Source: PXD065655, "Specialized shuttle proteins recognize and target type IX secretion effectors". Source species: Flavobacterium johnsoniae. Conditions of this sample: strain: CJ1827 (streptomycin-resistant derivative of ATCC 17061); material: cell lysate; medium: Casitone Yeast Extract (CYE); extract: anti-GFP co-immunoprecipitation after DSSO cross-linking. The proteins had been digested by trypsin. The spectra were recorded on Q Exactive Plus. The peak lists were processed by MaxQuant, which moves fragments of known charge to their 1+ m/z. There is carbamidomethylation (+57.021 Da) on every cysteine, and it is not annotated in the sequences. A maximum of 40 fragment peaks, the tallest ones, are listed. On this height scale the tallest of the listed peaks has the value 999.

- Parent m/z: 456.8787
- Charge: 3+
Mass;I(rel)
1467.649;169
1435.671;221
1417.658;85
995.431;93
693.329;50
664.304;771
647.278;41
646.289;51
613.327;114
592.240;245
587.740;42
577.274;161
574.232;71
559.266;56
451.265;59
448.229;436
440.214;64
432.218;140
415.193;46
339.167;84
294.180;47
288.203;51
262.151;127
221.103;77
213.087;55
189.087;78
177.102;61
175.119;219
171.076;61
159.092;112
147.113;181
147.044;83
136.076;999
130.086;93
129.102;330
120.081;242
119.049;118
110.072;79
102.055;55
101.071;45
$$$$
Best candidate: M(+15.99)NKDSISEWSR (firm)
Modifications: oxidation on M1; Elemental formula: C56H89N17O21S; Monoisotopic mass: 1367.6140 Da; Cleavages seen: 6 of 10; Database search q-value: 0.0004; Precursor neutral mass: 1367.614 Da
Fragment assignments:
* 102.055 = imm(E)
* 159.092 = imm(W)
* 175.119 = y1
* 262.151 = y2
* 448.229 = y3
* 559.266 = y4-H2O
* 574.232 = b5-H2O
* 577.274 = y4
* 592.240 = b5
* 646.289 = y5-H2O
* 647.278 = y5-NH3
* 664.304 = y5